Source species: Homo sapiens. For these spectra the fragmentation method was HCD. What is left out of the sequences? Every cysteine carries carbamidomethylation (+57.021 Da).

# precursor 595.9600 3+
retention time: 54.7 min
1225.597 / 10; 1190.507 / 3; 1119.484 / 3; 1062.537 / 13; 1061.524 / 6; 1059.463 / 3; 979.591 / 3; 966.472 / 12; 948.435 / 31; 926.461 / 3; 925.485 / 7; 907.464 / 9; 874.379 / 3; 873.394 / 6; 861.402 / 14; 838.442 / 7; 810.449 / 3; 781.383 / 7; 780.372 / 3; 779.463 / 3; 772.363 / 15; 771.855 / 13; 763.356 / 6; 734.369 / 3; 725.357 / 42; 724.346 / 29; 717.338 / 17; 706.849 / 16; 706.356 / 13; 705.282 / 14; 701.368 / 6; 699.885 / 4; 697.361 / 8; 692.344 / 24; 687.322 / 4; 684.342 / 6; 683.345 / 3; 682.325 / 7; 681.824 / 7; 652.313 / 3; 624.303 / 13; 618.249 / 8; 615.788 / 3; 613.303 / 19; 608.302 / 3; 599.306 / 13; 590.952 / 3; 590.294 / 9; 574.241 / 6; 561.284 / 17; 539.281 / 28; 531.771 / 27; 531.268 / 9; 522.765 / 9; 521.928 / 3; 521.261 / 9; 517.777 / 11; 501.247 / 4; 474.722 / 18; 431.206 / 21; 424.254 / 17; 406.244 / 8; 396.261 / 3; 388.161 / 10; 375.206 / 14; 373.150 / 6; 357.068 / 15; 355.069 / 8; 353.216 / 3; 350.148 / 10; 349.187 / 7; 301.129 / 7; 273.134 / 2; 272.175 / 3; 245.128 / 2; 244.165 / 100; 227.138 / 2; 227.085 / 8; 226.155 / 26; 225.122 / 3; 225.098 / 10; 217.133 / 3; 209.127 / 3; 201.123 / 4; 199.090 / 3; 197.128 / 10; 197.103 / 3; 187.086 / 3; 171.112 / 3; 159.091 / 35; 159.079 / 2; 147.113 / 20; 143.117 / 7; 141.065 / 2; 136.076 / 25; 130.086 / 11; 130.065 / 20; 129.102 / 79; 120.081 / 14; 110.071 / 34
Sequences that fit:
1) (+42.01)-PGRADWLSHYWMPK (confidence 0.90)
Molecular formula: C84H116N22O20S | Precursor error: +7.0 ppm | Matched intensity: 57% | Protein: Asparagine synthetase [glutamine-hydrolyzing] (ASNS, P08243) | Observed mass: 1784.858 Da
Ions assigned:
* 147.113 = y1
* 244.165 = y2
* 375.206 = y3
* 561.284 = y4
* 724.346 = y5
* 861.402 = y6
* 431.206 = y6^2
* 948.435 = y7
* 474.722 = y7^2
* 1061.524 = y8
* 531.268 = y8^2
* 624.303 = y9^2
* 681.824 = y10^2
* 717.338 = y11^2
* 1225.597 = b10
* 613.303 = b10^2
* 771.855 = b12^2
* 129.102 = y1-H2O
* 130.086 = y1-NH3
* 226.155 = y2-H2O
* 227.138 = y2-NH3
* 615.788 = y9-NH3^2
* 197.103 = int(SH-CO)
* 201.123 = int(LS)
* 225.098 = int(SH)
* 273.134 = int(HY-CO)
* 301.129 = int(HY)
* 350.148 = int(YW)
* 373.150 = int(ADW)
* 388.161 = int(SHY)
* 501.247 = int(LSHY)
* 574.241 = int(SHYW)
* 618.249 = int(HYWM)
* 110.071 = imm(H)
* 136.076 = imm(Y)
* 159.091 = imm(W)
* 682.325 = y10^2 13C
* 772.363 = b12^2 13C